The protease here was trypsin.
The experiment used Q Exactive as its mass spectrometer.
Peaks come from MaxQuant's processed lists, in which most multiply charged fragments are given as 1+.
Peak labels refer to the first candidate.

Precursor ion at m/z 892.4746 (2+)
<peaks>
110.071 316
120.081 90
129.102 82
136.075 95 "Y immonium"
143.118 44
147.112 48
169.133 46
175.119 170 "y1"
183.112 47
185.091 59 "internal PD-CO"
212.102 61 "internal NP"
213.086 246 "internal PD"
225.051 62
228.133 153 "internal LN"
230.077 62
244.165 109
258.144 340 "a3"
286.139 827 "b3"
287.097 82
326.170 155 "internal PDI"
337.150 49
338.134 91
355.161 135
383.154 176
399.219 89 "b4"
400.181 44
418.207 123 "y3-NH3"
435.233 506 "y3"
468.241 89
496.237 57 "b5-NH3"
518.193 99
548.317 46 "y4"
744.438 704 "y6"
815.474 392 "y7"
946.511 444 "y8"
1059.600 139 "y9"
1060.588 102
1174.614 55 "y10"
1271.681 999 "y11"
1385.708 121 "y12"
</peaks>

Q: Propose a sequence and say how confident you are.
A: DGILNPDIMAPVIPYR (0.99)

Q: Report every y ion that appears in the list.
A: y1, y3, y4, y6, y7, y8, y9, y10, y11 and y12.

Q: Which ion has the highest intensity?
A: The ion y11 accounts for m/z 1271.681: the last 11 residues (PDIMAPVIPYR), charge 1+.

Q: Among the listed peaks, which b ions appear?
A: b3 and b4.

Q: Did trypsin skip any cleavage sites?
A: None were missed.